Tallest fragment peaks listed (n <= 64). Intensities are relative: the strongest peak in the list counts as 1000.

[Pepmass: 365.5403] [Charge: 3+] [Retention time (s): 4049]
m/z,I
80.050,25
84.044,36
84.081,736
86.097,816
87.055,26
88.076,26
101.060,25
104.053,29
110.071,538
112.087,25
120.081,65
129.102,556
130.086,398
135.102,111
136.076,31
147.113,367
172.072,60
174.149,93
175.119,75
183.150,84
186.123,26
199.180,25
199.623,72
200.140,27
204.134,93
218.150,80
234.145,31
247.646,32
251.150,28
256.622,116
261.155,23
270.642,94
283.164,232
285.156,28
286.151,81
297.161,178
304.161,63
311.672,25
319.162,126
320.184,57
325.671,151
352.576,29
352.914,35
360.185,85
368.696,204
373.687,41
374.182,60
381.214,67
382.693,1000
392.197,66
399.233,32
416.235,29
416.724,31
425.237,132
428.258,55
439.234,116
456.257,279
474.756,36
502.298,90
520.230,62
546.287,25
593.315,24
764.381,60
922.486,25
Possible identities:
1) RELGHGNLAK | high
Mods: none
Monoisotopic mass: 1093.5992 Da
Error: -0.2 ppm
Intensity explained: 72%
Species: Helicobacter pylori
Measured neutral mass: 1093.599 Da
Peak annotations:
382.69  b7^2
86.10  imm. L/I
84.08  imm. K-NH3
129.10  y1-H2O
110.07  imm. H
130.09  y1-NH3
147.11  y1
456.26  b4
297.16  b5^2
325.67  b6^2
439.23  b8^2
502.30  y5
286.15  b2
218.15  y2
374.18  b7-NH3^2
172.07  internal-GN
764.38  b7
320.18  y6^2
428.26  a4
373.69  b7-H2O^2
84.04  imm. E-H2O
474.76  b9^2
399.23  b3
285.16  internal-GNL
200.14  y2-H2O
87.06  imm. N
112.09  imm. R-NH3
311.67  y6-NH3^2
593.32  b5

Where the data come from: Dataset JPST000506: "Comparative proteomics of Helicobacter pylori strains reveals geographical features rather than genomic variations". Sample details: organism: Helicobacter pylori. Proteins were digested with trypsin.